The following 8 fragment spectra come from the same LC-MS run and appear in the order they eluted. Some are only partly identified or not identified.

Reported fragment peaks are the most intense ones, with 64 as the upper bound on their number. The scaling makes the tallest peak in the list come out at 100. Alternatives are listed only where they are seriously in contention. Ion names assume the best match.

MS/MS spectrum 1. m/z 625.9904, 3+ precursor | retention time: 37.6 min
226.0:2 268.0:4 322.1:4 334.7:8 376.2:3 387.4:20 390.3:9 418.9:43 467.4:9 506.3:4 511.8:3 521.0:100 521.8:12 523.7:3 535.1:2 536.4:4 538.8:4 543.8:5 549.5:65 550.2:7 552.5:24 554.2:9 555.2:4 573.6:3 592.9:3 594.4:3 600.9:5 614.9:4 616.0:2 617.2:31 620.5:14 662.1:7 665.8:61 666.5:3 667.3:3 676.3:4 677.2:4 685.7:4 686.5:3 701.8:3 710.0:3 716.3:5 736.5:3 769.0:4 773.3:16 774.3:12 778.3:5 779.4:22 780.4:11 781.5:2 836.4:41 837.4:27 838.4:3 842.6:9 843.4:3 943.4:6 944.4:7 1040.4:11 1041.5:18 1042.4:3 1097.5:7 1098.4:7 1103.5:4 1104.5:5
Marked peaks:
| m/z | ion |
|---|---|
| 322.1 | y2 |
| 506.3 | y4 |
| 676.3 | y6 |
| 773.3 | y7 |
| 387.4 | y7^2+ |
| 943.4 | y9 |
| 1040.4 | y10 |
| 521.0 | y10^2+ |
| 1097.5 | y11 |
| 549.5 | y11^2+ |
| 554.2 | b4 |
| 779.4 | b6 |
| 390.3 | b6^2+ |
| 836.4 | b7 |
| 418.9 | b7^2+ |
| 467.4 | b8^2+ |
| 523.7 | b9^2+ |
| 1103.5 | b10 |
| 552.5 | b10^2+ |
| 600.9 | b11^2+ |
| 555.2 | b4 isotope |
| 780.4 | b6 isotope |
| 837.4 | b7 isotope |
Proposed sequence: [+229.1629]-GPP[+15.9949]GPQGPP[+15.9949]GPP[+15.9949]GPSFR (70%)

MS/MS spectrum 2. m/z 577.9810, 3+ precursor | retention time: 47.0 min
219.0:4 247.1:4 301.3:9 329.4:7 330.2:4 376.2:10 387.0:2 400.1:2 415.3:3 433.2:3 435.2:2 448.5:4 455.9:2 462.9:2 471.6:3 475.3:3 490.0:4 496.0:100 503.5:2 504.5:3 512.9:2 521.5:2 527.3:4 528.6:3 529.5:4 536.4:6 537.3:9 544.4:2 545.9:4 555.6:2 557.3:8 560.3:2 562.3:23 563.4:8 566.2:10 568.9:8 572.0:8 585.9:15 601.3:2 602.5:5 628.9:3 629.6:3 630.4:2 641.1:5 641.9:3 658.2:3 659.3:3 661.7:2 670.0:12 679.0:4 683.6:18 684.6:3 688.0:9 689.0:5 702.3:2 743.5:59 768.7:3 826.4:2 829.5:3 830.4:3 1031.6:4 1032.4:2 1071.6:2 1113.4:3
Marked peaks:
| m/z | ion |
|---|---|
| 376.2 | y1 |
| 475.3 | y2 |
| 562.3 | y3 |
| 529.5 | y8^2+ |
| 659.3 | y10^2+ |
| 743.5 | y12^2+ |
| 496.0 | y12^3+ |
| 247.1 | b2 |
| 415.3 | b4 |
| 1071.6 | b10 |
| 536.4 | b10^2+ |
| 679.0 | b13^2+ |
| 670.0 | b13-18^2+ |
| 219.0 | a2 |
| 585.9 | b11^2+ or y9-18^2+ |
| 572.0 | parent-18^3+ |
| 563.4 | y3 isotope |
Proposed sequence: FVPAEMGTHTVSVK[+229.1629] (99%)
PTMs: a TMT 6/10/11-plex tag on K14
Matched intensity: 58%

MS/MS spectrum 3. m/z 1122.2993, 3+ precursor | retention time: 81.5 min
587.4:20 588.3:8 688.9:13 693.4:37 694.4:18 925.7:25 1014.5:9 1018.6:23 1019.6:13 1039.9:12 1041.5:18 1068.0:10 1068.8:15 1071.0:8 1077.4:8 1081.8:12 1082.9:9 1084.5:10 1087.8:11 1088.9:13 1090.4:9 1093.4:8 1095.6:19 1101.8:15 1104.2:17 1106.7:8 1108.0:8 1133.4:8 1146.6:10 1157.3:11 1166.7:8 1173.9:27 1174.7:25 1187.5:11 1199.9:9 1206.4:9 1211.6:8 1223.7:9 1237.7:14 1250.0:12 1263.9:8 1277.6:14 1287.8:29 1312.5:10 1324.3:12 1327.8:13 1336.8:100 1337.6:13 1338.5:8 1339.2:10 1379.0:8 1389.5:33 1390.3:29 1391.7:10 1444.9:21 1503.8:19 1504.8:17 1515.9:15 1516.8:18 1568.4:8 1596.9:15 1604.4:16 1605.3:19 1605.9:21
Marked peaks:
| m/z | ion |
|---|---|
| 693.4 | y4 |
| 1018.6 | y7 |
| 1504.8 | y9 |
| 1605.9 | y10 |
| 1389.5 | y20^2+ |
| 587.4 | b1 |
| 1515.9 | b9 |
| 1173.9 | b14^2+ |
| 694.4 | y4 isotope |
| 1019.6 | y7 isotope |
Proposed sequence: [+229.1629]-K[+229.1629]PYQLIAQDNETEK[+229.1629]PIDSETK[+229.1629] with an M+1 precursor (25%); alternatively [+229.1629]-K[+229.1629]PYQLIAQDN[+0.9840]ETEK[+229.1629]PIDSETK[+229.1629] (25%); alternatively [+229.1629]-K[+229.1629]PYQLIAQ[+0.9840]DNETEK[+229.1629]PIDSETK[+229.1629] (5%); alternatively [+229.1629]-K[+229.1629]PYQ[+0.9840]LIAQDNETEK[+229.1629]PIDSETK[+229.1629] (5%)

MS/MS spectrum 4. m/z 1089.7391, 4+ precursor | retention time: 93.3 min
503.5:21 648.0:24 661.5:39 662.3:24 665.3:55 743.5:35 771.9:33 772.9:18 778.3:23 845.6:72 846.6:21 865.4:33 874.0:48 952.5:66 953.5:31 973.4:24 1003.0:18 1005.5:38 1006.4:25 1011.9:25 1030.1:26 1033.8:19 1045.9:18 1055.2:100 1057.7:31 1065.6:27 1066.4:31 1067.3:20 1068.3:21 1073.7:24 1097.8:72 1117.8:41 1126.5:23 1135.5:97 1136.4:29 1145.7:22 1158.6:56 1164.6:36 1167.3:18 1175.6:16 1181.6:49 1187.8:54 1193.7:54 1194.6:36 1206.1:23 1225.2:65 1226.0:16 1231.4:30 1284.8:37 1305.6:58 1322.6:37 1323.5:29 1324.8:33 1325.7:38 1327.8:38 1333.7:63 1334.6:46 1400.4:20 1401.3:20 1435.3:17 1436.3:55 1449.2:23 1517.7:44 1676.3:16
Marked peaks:
| m/z | ion |
|---|---|
| 665.3 | y3 |
| 778.3 | y4 |
| 865.4 | y5 |
| 952.5 | y6 |
| 1065.6 | y7 |
| 1193.7 | y9 |
| 1033.8 | y16^2+ |
| 1206.1 | y19^2+ |
| 1333.7 | y22^2+ |
| 1066.4 | y26^3+ |
| 1117.8 | y28^3+ |
| 1005.5 | b6 |
| 503.5 | b6^2+ |
| 743.5 | b10^2+ |
| 771.9 | b11^2+ |
| 845.6 | b12^2+ |
| 874.0 | b13^2+ |
| 1145.7 | b18^2+ |
| 1055.2 | b25^3+ |
| 1175.6 | y9-18 |
| 1011.9 | y25^3+ or b24^3+ |
| 1097.8 | y17^2+ or b27^3+ |
| 1322.6 | b9 or y10 |
| 953.5 | y6 isotope |
| 1006.4 | b6 isotope |
| 1194.6 | y9 isotope |
Proposed sequence: [+229.1629]-RC[+57.0215]DLC[+57.0215]APGYYGFGPTGC[+57.0215]QAC[+57.0215]QC[+57.0215]SHEGALSSLC[+57.0215]EK[+229.1629] with an M+1 precursor (70%); alternatively [+229.1629]-RC[+57.0215]DLC[+57.0215]APGYYGFGPTGC[+57.0215]Q[+0.9840]AC[+57.0215]QC[+57.0215]SHEGALSSLC[+57.0215]EK[+229.1629] (10%)
The 1 Da shift has two readings: isotope or deamidation.

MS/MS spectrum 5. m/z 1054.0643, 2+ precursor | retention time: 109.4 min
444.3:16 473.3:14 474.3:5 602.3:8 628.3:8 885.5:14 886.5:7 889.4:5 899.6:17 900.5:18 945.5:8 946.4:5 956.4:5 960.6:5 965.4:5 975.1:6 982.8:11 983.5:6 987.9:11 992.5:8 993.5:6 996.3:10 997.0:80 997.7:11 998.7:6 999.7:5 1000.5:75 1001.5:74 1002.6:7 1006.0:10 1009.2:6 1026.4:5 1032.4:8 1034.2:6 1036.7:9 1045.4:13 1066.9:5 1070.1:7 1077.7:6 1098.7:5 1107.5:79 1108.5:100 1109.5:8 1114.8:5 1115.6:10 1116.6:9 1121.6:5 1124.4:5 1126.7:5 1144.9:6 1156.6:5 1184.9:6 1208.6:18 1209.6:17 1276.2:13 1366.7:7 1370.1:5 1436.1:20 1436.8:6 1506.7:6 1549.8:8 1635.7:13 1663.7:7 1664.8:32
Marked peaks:
| m/z | ion |
|---|---|
| 473.3 | y2 |
| 602.3 | y3 |
| 899.6 | y6 |
| 1000.5 | y7 |
| 1115.6 | y8 |
| 1663.7 | y13 |
| 444.3 | b2 |
| 628.3 | b4 |
| 992.5 | b7 |
| 1107.5 | b8 |
| 1208.6 | b9 |
| 997.0 | b14^2+ |
| 983.5 | y7-17 |
| 1549.8 | y12-17 |
| 474.3 | y2 isotope |
| 993.5 | b7 isotope |
| 1116.6 | y8 isotope |
| 1209.6 | b9 isotope |
Proposed sequence: [+229.1629]-TLPSGC[+57.0215]FN[+0.9840]TPSIEK[+229.1629]P (99%)
PTMs: a TMT 6/10/11-plex tag on the N-terminus, carbamidomethylation on C6, deamidation on N8 and a TMT 6/10/11-plex tag on K14
Matched intensity: 42%

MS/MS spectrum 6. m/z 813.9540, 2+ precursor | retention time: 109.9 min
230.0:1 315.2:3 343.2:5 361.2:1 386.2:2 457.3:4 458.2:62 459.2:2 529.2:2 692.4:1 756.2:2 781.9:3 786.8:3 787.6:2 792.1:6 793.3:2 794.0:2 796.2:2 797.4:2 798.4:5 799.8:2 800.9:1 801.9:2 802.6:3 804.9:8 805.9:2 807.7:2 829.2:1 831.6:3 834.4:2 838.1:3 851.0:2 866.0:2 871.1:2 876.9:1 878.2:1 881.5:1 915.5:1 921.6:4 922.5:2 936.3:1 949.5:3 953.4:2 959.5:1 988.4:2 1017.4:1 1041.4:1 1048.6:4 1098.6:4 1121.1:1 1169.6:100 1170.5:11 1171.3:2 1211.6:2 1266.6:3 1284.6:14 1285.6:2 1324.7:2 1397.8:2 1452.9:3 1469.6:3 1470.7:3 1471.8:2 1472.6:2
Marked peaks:
| m/z | ion |
|---|---|
| 1098.6 | y9 |
| 1169.6 | y10 |
| 1284.6 | y11 |
| 343.2 | b1 |
| 458.2 | b2 |
| 529.2 | b3 |
| 949.5 | b7 |
| 1048.6 | b8 |
| 1324.7 | b10 |
| 1452.9 | b11 |
| 1266.6 | y11-18 |
| 315.2 | a1 |
| 921.6 | a7 |
| 804.9 | parent-18^2+ |
| 459.2 | b2 isotope |
| 1170.5 | y10 isotope |
| 1285.6 | y11 isotope |
Proposed sequence: [+229.1629]-LN[+0.9840]AYTGVVYLQR (98%)
PTMs: a TMT 6/10/11-plex tag on the N-terminus and deamidation on N2
Matched intensity: 71%

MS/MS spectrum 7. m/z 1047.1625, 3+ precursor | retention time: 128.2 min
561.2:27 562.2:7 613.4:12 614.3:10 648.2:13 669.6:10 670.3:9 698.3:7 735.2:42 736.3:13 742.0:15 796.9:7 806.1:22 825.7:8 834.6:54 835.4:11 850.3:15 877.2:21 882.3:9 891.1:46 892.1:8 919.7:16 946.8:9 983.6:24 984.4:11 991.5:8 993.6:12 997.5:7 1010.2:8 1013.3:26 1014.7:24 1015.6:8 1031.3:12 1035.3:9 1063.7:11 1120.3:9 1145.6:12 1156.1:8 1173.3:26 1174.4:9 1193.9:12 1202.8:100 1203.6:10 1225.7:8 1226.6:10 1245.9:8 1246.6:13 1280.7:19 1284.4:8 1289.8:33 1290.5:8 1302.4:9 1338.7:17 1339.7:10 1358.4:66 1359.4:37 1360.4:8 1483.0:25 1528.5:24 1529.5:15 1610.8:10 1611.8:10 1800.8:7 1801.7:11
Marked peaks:
| m/z | ion |
|---|---|
| 561.2 | y4 |
| 648.2 | y5 |
| 735.2 | y6 |
| 850.3 | y7 |
| 1013.3 | y8 |
| 1173.3 | y9 |
| 1358.4 | y11 |
| 1528.5 | y13 |
| 1800.8 | y16 |
| 1031.3 | y18^2+ |
| 1156.1 | y20^2+ |
| 991.5 | b6 |
| 1225.7 | b8 |
| 613.4 | b8^2+ |
| 1338.7 | b9 |
| 670.3 | b9^2+ |
| 698.3 | b10^2+ |
| 742.0 | b11^2+ |
| 1610.8 | b12 |
| 806.1 | b12^2+ |
| 834.6 | b13^2+ |
| 891.1 | b14^2+ |
| 919.7 | b15^2+ |
| 983.6 | b16^2+ |
| 1063.7 | b17^2+ |
| 1202.8 | b19^2+ |
| 1246.6 | b20^2+ |
| 1289.8 | b21^2+ |
| 1483.0 | b24^2+ |
| 1284.4 | y10-17 |
| 796.9 | b12-18^2+ |
| 1280.7 | b21-18^2+ |
| 562.2 | y4 isotope |
| 1174.4 | y9 isotope |
| 1339.7 | b9 isotope |
| 1359.4 | y11 isotope |
| 1529.5 | y13 isotope |
| 1611.8 | b12 isotope |
Proposed sequence: [+229.1629]-RLDLTYSFLGSQGIGQC[+57.0215]YDSSPC[+57.0215]ER with an M+1 precursor (45%); alternatively [+229.1629]-RLDLTYSFLGSQGIGQ[+0.9840]C[+57.0215]YDSSPC[+57.0215]ER (40%)

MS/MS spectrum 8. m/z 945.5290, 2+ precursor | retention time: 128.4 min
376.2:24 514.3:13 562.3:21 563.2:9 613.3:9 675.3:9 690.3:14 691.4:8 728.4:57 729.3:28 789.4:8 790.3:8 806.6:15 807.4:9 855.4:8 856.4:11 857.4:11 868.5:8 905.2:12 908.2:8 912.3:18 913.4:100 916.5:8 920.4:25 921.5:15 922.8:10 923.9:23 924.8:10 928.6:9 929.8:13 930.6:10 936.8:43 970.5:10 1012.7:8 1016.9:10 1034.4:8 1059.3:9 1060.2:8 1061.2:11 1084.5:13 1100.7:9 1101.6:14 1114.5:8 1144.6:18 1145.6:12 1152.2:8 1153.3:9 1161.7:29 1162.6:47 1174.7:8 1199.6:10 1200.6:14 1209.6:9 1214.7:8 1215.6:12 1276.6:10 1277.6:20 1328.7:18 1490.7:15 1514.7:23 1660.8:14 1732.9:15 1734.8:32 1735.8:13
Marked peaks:
| m/z | ion |
|---|---|
| 376.2 | y1 |
| 562.3 | y3 |
| 675.3 | y4 |
| 1034.4 | y7 |
| 1162.6 | y8 |
| 1277.6 | y9 |
| 1490.7 | y11 |
| 514.3 | b3 |
| 613.3 | b4 |
| 728.4 | b5 |
| 856.4 | b6 |
| 1084.5 | b8 |
| 1215.6 | b9 |
| 1328.7 | b10 |
| 1514.7 | b12 |
| 789.4 | y5-17 |
| 1144.6 | y8-18 |
| 936.8 | parent-18^2+ |
| 563.2 | y3 isotope |
| 729.3 | b5 isotope |
| 1145.6 | y8-18 isotope |
Proposed sequence: [+229.1629]-GLNVDQLN[+0.9840]MLGEK[+229.1629] (50%); alternatively [+229.1629]-GLNVDQ[+0.9840]LNMLGEK[+229.1629] (40%)
Same sequence; the site is what is uncertain.

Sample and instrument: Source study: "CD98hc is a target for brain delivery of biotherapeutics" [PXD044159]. The specimen is from Homo sapiens. Protease used: trypsin. Instrument: Orbitrap Fusion (fragmentation by CID). Low-resolution MS/MS; allow 0.5 m/z on fragment masses.